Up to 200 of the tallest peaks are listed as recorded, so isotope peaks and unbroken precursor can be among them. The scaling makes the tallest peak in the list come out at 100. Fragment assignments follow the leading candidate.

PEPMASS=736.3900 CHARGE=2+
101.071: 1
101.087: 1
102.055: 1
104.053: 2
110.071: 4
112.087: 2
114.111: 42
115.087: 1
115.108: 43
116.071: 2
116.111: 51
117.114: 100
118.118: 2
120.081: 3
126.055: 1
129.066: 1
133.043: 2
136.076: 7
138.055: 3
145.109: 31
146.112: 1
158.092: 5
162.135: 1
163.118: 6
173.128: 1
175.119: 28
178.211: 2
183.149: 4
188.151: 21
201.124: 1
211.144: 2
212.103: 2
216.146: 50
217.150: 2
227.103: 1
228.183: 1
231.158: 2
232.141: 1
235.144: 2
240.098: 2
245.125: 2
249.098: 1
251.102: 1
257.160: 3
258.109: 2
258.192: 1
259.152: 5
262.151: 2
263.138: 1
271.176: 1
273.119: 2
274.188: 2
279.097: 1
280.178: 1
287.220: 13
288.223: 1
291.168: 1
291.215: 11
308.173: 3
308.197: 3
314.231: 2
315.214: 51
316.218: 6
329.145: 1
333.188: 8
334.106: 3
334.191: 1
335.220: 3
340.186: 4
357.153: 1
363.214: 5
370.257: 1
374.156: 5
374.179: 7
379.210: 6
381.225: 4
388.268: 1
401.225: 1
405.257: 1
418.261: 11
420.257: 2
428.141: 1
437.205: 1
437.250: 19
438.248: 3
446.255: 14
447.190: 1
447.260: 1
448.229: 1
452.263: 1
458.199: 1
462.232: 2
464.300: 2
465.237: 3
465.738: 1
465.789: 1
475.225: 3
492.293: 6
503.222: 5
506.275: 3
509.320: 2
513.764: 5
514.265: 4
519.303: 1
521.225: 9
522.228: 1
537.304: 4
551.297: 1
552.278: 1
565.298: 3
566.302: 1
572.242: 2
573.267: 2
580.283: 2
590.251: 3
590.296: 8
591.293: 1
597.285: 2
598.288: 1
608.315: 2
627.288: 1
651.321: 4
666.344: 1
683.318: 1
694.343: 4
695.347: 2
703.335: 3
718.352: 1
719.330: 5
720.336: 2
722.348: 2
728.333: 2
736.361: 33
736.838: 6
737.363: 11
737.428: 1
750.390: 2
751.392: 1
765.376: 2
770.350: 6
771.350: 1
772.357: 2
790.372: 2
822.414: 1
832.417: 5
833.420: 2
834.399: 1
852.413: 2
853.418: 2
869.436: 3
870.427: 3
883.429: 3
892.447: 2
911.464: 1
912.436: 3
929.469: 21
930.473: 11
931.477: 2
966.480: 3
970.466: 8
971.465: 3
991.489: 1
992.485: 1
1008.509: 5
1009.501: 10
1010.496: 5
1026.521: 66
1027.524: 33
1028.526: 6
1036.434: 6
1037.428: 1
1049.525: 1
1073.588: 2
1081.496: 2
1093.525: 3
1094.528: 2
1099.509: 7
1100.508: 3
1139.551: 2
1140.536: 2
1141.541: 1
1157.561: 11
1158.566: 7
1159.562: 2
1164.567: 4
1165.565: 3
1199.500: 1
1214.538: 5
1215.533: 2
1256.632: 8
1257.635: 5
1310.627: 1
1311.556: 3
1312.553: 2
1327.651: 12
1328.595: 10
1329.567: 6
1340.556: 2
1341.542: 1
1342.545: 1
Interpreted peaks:
101.07	imm. Q
102.06	imm. E
104.05	imm. M
112.09	imm. R-NH3
114.11	reporter
115.11	reporter
116.11	reporter
117.11	reporter
118.12	reporter 13C
145.11	whole tag
146.11	whole tag 13C
158.09	y1-NH3
175.12	y1
183.15	int(PL-CO)
188.15	a1
211.14	int(PL)
216.15	b1
217.15	b1 13C
240.10	int(EQ-H2O)
245.13	y2-NH3
258.11	int(EQ)
262.15	y2
287.22	a2
288.22	a2 13C
308.20	int(PPL)
315.21	b2
316.22	b2 13C
329.15	int(QEA)
333.19	y3
334.19	y3 13C
340.19	int(PLE)
418.26	a3
446.26	b3
447.26	b3 13C
462.23	y4
465.24	y8^2+
465.74	y8^2+ 13C
513.76	y9^2+
514.27	y9^2+ 13C
565.30	int(PPLEQ)
566.30	int(PPLEQ) 13C
573.27	y5-NH3
597.29	int(PLEQE)
598.29	int(PLEQE) 13C
694.34	int(PPLEQE)
695.35	int(PPLEQE) 13C
719.33	y6
720.34	y6 13C
832.42	y7
833.42	y7 13C
911.46	y8-H2O
912.44	y8-NH3
929.47	y8
930.47	y8 13C
931.48	y8 13C2
1008.51	y9-H2O
1009.50	y9-NH3
1010.50	y9-NH3 13C
1026.52	y9
1027.52	y9 13C
1028.53	y9 13C2
1139.55	y10-H2O
1140.54	y10-NH3
1141.54	y10-NH3 13C
1157.56	y10
1158.57	y10 13C
1159.56	y10 13C2
1256.63	y11
1257.64	y11 13C
Peptide call: (+144.10)-AVMPPLEQEASR (high, 99%)
Calculated mass: 1470.7622 Da
Mass error: +2.2 ppm
Protein: Sperm-associated antigen 17 (Spag17, Q5S003)
Observed mass: 1470.765 Da

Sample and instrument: Material from Mus musculus was analysed. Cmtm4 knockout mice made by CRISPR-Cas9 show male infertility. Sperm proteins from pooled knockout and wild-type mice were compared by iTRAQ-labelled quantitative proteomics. The sample: material: sperm; itraq mix: Cmtm4 knockout and wild type. Cleaved with trypsin. The instrument used was Q Exactive.